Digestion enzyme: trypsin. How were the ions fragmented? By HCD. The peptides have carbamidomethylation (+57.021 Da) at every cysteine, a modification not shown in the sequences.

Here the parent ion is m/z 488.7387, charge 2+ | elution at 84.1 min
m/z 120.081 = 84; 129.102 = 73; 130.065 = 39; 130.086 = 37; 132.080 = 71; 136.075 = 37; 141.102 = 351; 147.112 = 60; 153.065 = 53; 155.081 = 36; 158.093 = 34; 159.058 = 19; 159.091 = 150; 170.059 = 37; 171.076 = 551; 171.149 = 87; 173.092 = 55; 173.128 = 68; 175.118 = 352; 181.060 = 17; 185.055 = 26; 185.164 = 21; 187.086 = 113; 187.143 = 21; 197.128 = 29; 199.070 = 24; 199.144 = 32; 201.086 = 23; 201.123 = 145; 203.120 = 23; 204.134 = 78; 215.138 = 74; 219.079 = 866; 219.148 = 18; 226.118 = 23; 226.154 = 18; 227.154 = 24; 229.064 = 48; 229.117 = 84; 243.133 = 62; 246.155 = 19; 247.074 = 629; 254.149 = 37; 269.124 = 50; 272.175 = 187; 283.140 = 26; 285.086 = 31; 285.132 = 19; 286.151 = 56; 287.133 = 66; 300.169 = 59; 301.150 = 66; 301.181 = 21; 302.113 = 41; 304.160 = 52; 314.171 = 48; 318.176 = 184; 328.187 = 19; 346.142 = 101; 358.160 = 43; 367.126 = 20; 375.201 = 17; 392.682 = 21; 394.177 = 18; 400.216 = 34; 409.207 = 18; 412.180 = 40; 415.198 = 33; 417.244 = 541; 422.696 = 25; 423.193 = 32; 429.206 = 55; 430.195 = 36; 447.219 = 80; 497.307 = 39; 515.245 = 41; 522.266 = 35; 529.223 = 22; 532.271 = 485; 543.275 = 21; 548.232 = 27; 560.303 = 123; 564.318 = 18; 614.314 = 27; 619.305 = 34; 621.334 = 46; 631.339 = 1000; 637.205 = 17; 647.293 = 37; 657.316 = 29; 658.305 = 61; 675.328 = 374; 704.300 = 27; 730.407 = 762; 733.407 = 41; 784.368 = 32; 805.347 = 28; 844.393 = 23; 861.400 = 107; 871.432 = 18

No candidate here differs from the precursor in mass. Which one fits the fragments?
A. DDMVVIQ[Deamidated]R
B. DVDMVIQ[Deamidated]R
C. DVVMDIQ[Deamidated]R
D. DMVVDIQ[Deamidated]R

Candidate D: DMVVDIQ[Deamidated]R.

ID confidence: very strong
Matched peaks: 158.09 -> y1-NH3 | 171.15 -> internal VV-CO | 175.12 -> y1 | 199.14 -> internal VV | 201.12 -> internal DI-CO | 215.14 -> internal IQ[Deamidated]-CO | 219.08 -> a2 | 229.06 -> b2-H2O | 229.12 -> internal DI | 243.13 -> internal IQ[Deamidated] | 247.07 -> b2 | 286.15 -> y2-H2O | 287.13 -> y2-NH3 | 304.16 -> y2 | 314.17 -> internal VVD | 328.19 -> internal VDI | 346.14 -> b3 | 358.16 -> internal DIQ[Deamidated] | 400.22 -> y3-NH3 | 417.24 -> y3 | 515.25 -> y4-NH3 | 532.27 -> y4 | 614.31 -> y5-NH3 | 631.34 -> y5 | 730.41 -> y6